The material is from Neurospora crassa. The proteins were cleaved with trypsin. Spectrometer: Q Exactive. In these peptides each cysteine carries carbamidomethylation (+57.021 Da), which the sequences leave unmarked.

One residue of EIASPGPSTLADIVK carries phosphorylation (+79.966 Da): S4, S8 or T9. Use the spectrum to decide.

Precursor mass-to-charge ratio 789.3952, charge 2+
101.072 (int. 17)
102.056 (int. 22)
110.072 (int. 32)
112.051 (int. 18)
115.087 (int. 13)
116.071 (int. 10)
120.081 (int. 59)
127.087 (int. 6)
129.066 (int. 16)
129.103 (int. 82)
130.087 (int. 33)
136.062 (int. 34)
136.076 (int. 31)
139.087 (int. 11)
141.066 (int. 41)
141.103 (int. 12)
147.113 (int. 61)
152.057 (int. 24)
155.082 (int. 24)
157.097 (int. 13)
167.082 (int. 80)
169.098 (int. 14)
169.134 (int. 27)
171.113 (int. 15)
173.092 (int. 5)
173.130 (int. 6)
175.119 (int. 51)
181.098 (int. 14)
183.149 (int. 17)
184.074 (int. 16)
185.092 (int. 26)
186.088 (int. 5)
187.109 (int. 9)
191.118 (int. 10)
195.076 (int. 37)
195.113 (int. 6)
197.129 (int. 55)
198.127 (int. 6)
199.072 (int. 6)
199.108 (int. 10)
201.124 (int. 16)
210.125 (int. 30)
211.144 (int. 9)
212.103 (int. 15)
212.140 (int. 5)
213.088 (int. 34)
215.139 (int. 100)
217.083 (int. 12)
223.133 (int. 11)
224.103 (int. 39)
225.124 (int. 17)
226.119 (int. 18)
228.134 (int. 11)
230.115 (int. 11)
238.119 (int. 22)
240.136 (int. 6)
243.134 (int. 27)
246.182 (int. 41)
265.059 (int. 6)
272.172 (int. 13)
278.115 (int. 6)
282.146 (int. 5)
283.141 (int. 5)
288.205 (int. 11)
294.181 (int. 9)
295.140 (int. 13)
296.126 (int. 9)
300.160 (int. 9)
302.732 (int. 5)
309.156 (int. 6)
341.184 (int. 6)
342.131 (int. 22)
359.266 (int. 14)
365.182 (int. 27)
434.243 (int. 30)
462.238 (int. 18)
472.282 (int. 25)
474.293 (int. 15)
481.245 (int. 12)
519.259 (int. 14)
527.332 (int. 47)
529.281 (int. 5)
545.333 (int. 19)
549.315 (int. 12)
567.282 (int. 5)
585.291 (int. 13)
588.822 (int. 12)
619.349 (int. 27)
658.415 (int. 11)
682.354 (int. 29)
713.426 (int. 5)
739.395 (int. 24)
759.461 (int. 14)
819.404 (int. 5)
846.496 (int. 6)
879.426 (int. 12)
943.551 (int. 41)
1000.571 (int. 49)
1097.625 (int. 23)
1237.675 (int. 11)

It sits on S4: EIAS(ph)PGPSTLADIVK. Judged by y9 2+ at 472.282, y9 at 943.551 and y10 at 1000.571, the fit is to S4 and not to S8. Modification at S4 explains y9 2+ at 472.282, y9 at 943.551 and y10 at 1000.571; modification at T9 does not.

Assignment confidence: almost certain, 99%
Interpreted peaks:
a1	102.056
y1-H2O	129.103
y1-NH3	130.087
y1	147.113
a2	215.139
b2-H2O	225.124
b2	243.134
y2	246.182
y3	359.266
y9 2+	472.282
y4	474.293
y5	545.333
y11 2+	549.315
int. PSTLAD	585.291
y13-H3PO4 2+	619.349
y6	658.415
y7	759.461
y8	846.496
y9	943.551
y10	1000.571
y11	1097.625
y13-H3PO4	1237.675